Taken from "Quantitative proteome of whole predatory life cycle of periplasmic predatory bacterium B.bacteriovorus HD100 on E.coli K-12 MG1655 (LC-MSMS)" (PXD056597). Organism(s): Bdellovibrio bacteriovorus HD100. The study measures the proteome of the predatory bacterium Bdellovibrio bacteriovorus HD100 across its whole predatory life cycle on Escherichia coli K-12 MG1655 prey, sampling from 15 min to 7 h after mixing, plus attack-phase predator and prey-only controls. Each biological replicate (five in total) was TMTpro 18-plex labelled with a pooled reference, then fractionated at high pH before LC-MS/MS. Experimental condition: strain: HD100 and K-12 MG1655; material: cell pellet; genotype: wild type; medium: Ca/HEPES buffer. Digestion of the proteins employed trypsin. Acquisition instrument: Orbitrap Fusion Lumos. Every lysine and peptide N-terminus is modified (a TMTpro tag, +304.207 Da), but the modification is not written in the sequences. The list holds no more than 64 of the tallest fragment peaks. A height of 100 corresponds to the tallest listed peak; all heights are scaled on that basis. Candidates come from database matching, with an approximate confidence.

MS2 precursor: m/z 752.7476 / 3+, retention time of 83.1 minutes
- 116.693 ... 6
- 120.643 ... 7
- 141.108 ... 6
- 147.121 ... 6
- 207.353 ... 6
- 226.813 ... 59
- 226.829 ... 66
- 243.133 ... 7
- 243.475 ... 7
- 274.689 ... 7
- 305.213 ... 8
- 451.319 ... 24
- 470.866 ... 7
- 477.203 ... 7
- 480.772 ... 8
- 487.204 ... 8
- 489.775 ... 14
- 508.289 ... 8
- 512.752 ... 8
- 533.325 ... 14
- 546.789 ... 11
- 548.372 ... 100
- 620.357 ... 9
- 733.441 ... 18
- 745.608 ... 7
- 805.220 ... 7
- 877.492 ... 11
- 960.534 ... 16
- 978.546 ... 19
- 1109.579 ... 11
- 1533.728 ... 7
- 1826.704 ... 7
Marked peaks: [(451.32, "y1"), (548.37, "y2"), (274.69, "y2^2+"), (533.33, "b2"), (620.36, "b3"), (733.44, "b4"), (877.49, "b6"), (978.55, "b7"), (1109.58, "b8"), (960.53, "b7-18"), (243.13, "LE internal"), (487.20, "LEDE internal"), (305.21, "cleaved tag")]
Proposed peptide: DISLSGTMLEDEIPK
Confidence in the match: very strong
Modified residues: only the fixed ones
Molecular formula: C86[13C]14H168N18[15N]4O33S
Calculated mass: 2255.2216 Da
Mass error: -0.3 ppm
Explained intensity: 50%
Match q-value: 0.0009
Stretches of unproven order: D1-I2, S5-G6, L9-I13